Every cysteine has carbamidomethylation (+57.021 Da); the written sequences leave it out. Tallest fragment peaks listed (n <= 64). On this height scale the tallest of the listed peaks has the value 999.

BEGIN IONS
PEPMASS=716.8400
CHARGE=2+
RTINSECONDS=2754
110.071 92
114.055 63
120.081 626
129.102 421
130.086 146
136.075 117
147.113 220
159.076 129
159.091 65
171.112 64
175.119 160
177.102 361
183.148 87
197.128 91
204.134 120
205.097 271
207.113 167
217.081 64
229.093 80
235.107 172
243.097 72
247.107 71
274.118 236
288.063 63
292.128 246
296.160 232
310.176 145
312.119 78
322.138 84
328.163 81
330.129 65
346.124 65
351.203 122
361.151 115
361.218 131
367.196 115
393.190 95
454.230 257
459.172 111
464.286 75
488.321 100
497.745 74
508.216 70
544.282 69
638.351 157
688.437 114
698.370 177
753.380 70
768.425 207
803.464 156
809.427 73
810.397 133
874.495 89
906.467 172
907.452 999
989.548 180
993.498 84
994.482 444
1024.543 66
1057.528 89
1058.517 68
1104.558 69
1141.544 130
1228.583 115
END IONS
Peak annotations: 147.113 y1; 204.134 y2; 351.203 y3; 464.286 y4; 638.351 y6; 753.380 y7; 810.397 y8; 907.452 y9; 454.230 y9++; 994.482 y10; 497.745 y10++; 1141.544 y11; 1228.583 y12; 205.097 b2; 292.128 b3; 129.102 y1-H2O; 130.086 y1-NH3; 274.118 b3-H2O; 508.216 b5-H2O; 177.102 a2; 207.113 internal-FS-CO; 235.107 internal-FS; 322.138 internal-SFS; 120.081 F immonium
Best hit: GFSFSPGN[Deamidated]SSLFGK (99%)
PTMs: deamidation on N8 | Precursor error: -1.1 ppm | Intensity explained: 58% | Protein: Nuclear pore complex protein Nup50 (NUP50, Q9UKX7) | Location: 292-305 | Residues the ladder does not order: G1-F2

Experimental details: Sample source (organism): Homo sapiens. Fragmentation by HCD.